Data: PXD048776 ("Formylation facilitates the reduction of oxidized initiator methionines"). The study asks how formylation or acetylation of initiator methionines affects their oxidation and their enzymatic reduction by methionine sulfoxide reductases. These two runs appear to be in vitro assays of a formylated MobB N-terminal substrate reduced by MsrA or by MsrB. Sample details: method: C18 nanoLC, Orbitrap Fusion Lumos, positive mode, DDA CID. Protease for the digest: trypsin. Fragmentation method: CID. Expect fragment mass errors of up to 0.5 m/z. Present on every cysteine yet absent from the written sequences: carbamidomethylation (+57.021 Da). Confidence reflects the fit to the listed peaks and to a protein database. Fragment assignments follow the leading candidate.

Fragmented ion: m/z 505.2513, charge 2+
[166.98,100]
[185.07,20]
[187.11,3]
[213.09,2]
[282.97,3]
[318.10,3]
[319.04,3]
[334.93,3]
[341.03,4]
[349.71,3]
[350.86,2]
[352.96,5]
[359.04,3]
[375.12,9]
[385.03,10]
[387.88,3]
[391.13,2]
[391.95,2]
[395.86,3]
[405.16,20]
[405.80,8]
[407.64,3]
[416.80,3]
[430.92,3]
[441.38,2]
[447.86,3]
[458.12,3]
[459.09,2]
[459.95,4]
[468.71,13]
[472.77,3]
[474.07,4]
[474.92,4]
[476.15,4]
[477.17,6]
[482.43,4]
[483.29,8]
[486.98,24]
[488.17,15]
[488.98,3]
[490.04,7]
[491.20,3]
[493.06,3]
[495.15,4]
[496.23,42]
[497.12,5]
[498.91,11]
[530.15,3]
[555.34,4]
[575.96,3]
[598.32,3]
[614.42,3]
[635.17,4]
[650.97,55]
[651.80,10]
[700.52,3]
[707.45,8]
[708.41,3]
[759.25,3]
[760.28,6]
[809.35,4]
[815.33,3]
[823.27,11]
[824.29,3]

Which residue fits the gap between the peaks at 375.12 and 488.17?
The gap comes to 113.05. The residue that fits is leucine or isoleucine (L/I), residue mass 113.08.

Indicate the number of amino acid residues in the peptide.
9 residues.

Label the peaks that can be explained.
y3: 375.12
y4: 488.17
y7: 823.27
b2: 187.11
b4: 359.04
b6: 635.17
b4-H2O: 341.03
precursor-H2O++: 496.23
y4 iso1: 488.98
y7 iso1: 824.29

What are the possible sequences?
ADGDYLSIR (confidence 0.95)

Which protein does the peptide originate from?
Sensor histidine kinase RcsC (rcsC, P0DMC5), residues 612 to 620.

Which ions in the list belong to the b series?
b2, b4 and b6.

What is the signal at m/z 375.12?
The ion observed at m/z 375.12 is y3. It represents the last 3 residues (SIR), charge 1+.

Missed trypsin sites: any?
None were missed.